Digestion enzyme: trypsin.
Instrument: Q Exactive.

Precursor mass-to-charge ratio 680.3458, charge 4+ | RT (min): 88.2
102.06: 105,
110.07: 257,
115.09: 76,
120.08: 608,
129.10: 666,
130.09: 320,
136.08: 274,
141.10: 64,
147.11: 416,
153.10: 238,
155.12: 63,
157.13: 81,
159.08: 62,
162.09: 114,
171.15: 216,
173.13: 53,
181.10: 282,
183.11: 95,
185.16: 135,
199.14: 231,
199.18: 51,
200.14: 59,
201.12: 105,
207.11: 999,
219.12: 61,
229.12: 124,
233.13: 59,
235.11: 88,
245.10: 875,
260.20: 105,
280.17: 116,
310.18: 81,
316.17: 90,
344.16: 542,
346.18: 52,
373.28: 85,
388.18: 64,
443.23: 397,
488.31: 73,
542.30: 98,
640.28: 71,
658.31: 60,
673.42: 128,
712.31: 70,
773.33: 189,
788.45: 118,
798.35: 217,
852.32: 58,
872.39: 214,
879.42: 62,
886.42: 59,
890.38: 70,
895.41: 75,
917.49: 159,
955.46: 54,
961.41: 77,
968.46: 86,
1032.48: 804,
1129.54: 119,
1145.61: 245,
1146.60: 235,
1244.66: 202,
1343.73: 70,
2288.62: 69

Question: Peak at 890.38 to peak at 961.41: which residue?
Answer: Gap of 71.03 observed, consistent with residue mass 71.04 for alanine (A).

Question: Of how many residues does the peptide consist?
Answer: Number of residues: 26.

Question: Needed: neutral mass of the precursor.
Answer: M = (m/z − 1.00728) × 4 = 2717.354 Da.

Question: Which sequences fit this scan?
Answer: SFM[Oxidation]GAHGVSAAPM[Oxidation]VVVLDEDGKDLLK
Confidence: 0.99

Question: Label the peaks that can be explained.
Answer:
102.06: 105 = imm(E),
110.07: 257 = imm(H),
115.09: 76 = ?,
120.08: 608 = imm(F),
129.10: 666 = y1-H2O,
130.09: 320 = y1-NH3,
136.08: 274 = ?,
141.10: 64 = ?,
147.11: 416 = y1,
153.10: 238 = ?,
155.12: 63 = ?,
157.13: 81 = ?,
159.08: 62 = ?,
162.09: 114 = ?,
171.15: 216 = ?,
173.13: 53 = ?,
181.10: 282 = ?,
183.11: 95 = ?,
185.16: 135 = ?,
199.14: 231 = ?,
199.18: 51 = ?,
200.14: 59 = ?,
201.12: 105 = ?,
207.11: 999 = a2,
219.12: 61 = ?,
229.12: 124 = ?,
233.13: 59 = ?,
235.11: 88 = b2,
245.10: 875 = ?,
260.20: 105 = y2,
280.17: 116 = ?,
310.18: 81 = ?,
316.17: 90 = ?,
344.16: 542 = PM[Oxidation]V internal,
346.18: 52 = M[Oxidation]VV internal,
373.28: 85 = y3,
388.18: 64 = ?,
443.23: 397 = PM[Oxidation]VV internal,
488.31: 73 = y4,
542.30: 98 = PM[Oxidation]VVV internal,
640.28: 71 = b7-CH4SO,
658.31: 60 = ?,
673.42: 128 = y6,
712.31: 70 = ?,
773.33: 189 = ?,
788.45: 118 = y7,
798.35: 217 = ?,
852.32: 58 = ?,
872.39: 214 = ?,
879.42: 62 = ?,
886.42: 59 = ?,
890.38: 70 = b9,
895.41: 75 = ?,
917.49: 159 = y8,
955.46: 54 = ?,
961.41: 77 = b10,
968.46: 86 = b11-CH4SO,
1032.48: 804 = ?,
1129.54: 119 = ?,
1145.61: 245 = y10,
1146.60: 235 = ?,
1244.66: 202 = y11,
1343.73: 70 = y12,
2288.62: 69 = ?

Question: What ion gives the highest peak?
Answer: Ion: a2. m/z: 207.11. Corresponds to the first 2 residues (SF), charge 1+, minus CO.

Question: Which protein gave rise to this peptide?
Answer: Thioredoxin-like fold domain-containing protein (HMPREF9195_00896, A0AA87TFA6, Treponema medium), residues 40 to 65.